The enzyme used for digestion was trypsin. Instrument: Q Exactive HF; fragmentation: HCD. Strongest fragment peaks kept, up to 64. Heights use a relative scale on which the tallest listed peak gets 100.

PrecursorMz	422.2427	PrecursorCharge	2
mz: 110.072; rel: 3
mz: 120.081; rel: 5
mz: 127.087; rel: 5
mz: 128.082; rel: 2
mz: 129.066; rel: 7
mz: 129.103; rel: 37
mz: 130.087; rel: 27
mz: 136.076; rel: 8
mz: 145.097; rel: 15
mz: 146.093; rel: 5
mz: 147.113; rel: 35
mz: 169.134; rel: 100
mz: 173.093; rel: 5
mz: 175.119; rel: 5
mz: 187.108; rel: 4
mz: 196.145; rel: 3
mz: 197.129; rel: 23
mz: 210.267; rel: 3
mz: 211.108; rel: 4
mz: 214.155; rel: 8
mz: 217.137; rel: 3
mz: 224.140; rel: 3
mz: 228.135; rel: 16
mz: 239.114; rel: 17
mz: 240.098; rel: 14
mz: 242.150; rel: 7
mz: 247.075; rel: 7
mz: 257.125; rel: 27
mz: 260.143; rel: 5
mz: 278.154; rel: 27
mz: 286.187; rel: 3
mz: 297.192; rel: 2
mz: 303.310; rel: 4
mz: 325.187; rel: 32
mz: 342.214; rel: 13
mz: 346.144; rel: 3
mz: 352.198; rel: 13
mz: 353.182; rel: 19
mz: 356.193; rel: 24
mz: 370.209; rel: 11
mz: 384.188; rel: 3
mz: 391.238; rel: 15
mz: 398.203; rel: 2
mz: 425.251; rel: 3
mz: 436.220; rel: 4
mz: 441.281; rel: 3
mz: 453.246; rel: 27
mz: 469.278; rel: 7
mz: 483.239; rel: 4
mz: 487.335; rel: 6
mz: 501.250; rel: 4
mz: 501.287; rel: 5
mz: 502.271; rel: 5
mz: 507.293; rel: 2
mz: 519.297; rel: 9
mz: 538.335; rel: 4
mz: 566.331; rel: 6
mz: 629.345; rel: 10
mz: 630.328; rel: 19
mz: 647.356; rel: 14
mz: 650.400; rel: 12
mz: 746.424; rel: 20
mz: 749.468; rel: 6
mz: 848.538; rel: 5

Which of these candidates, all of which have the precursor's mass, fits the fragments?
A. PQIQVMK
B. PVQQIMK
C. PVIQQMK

PVQQIMK, listed as B. Compare the matched b and y ions: 4 for A, 10 for B and 6 for C.

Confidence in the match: secure, 99%
Assigned peaks:
y1-H2O 129.103
y1-NH3 130.087
y1 147.113
a2 169.134
b2 197.129
int. QI-CO 214.155
int. VQ 228.135
int. QI 242.150
int. QQ 257.125
y2-H2O 260.143
y2 278.154
a3 297.192
b3 325.187
int. VQQ 356.193
int. QQI 370.209
y3 391.238
a4 425.251
b4-NH3 436.220
b4 453.246
int. VQQI 469.278
int. QQIM 501.250
y4-H2O 501.287
y4-NH3 502.271
y4 519.297
a5 538.335
b5 566.331
y5-NH3 630.328
y5 647.356
y6 746.424